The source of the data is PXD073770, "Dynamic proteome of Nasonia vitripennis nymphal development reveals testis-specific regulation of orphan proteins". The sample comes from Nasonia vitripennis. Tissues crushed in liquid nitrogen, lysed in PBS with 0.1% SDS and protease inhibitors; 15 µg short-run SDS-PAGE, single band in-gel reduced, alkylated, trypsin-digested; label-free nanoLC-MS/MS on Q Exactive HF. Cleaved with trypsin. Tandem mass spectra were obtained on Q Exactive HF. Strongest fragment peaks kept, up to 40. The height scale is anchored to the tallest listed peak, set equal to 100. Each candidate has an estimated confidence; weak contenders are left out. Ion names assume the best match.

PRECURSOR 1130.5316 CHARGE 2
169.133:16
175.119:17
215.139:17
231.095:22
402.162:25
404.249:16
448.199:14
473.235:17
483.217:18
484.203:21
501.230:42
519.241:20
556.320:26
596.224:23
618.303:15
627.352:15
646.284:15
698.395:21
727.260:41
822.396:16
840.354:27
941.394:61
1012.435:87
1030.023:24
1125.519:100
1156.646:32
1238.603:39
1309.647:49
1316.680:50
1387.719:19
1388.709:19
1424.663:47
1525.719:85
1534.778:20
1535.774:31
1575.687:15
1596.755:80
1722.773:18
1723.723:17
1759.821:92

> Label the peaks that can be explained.
- y1, 175.119
- y4, 596.224
- y5, 727.260
- y6, 840.354
- y7, 941.394
- y8, 1012.435
- y9, 1125.519
- y10, 1238.603
- y11, 1309.647
- y12, 1424.663
- y13, 1525.719
- y14, 1596.755
- y15, 1759.821
- b2, 231.095
- b4, 402.162
- b5, 501.230
- b5-H2O, 483.217
- b5-NH3, 484.203
- b6-H2O, 646.284
- a5, 473.235
- internal TI, 215.139

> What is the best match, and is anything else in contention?
TEGNVYATDAILATIMC[Carbamidomethyl]C[Carbamidomethyl]TR
Match confidence: 0.90

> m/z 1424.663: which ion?
Peak m/z 1424.663 -> y12: the last 12 residues (DAILATIMCCTR), charge 1+.

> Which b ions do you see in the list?
b2, b4 and b5.

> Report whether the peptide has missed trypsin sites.
Missed cleavages: none.